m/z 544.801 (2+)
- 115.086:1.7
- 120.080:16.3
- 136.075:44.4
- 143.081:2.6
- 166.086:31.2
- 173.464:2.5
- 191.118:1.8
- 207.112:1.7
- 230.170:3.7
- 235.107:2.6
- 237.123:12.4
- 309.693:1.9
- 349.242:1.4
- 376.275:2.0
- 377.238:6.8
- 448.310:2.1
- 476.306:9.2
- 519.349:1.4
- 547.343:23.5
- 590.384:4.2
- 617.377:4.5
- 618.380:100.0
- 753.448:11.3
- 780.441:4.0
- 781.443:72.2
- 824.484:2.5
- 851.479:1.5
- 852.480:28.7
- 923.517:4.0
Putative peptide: [TMT6plex]-FVAAYAAF
How sure: 99%
Chemical formula: C52[13C]4H78N9[15N]O12; Cleavages seen: 7 of 7; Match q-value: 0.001; Taxon: Chaetomium thermophilum; Observed mass: 1087.587 Da
Identified fragments: {"618.380": "b4", "781.443": "b5", "136.075": "immonium Y", "166.086": "y1", "852.480": "b6", "547.343": "b3", "120.080": "immonium F", "237.123": "y2", "753.448": "a5", "476.306": "b2", "377.238": "b1", "590.384": "a4", "923.517": "b7", "230.170": "cleaved tag", "143.081": "int(AA)", "235.107": "int(AY)", "824.484": "a6", "448.310": "a2", "115.086": "int(AA-CO)", "207.112": "int(AY-CO)", "349.242": "a1", "519.349": "a3"}

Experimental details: Sample: Thermochaetoides thermophila. The sample: strain: CGMCC 3.17990; material: mycelium; medium: CCM medium; time: 3 days growth; temperature: 30, 50 and 55 °C mixed in one TMT set; fraction: 3. Digestion protease: trypsin. Instrument and fragmentation method: Q Exactive Plus, HCD.